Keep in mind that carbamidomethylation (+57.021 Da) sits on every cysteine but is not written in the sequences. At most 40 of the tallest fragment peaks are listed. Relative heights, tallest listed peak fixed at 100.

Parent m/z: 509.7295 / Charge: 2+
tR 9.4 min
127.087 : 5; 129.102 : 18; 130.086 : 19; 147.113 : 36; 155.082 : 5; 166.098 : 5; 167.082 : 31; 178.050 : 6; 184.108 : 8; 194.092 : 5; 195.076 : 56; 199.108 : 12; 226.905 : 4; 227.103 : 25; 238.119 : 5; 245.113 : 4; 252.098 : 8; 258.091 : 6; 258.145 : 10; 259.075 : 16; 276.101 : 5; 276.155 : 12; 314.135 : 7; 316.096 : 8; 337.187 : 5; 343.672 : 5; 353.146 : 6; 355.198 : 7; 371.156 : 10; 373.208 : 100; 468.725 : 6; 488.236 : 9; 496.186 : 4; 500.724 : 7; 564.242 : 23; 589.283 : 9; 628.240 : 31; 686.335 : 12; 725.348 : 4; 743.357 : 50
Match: QM[Oxidation]GPTDPEK
Confidence in the match: firm
Next best: none
Chemical formula: C41H67N11O17S
Precursor error: +0.7 ppm
Share of listed intensity explained: 71%
Cleavages seen: 7 of 8
Order taken from the database: Q1-M2
Peak labels:
373.208	y3
743.357	y7
147.113	y1
628.240	b6-H2O
227.103	internal-PE
130.086	y1-NH3
129.102	y1-H2O
259.075	b2-NH3
276.155	y2
199.108	internal-PT
686.335	y6
258.145	y2-H2O
371.156	internal-GPTD
488.236	y4
589.283	y5
316.096	b3-NH3
500.724	precursor-H2O²⁺
314.135	internal-PTD
355.198	y3-H2O
258.091	b2-H2O
276.101	b2
127.087	internal-GP-CO
343.672	y6²⁺
155.082	internal-GP
725.348	y7-H2O

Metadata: Sample species: Doryteuthis pealeii. The study examines how extensive ADAR-mediated RNA editing in the squid Doryteuthis pealeii diversifies its proteome. Recoded peptides were measured by quantitative proteomics, together with acetylation, ADP-ribosylation and ubiquitin enrichments and matching abundance runs, to assess effects on protein stability, localization, modifications and activity. Proteolysis was carried out with trypsin. Peptides were fragmented with HCD and the spectra were recorded on Orbitrap Exploris 480.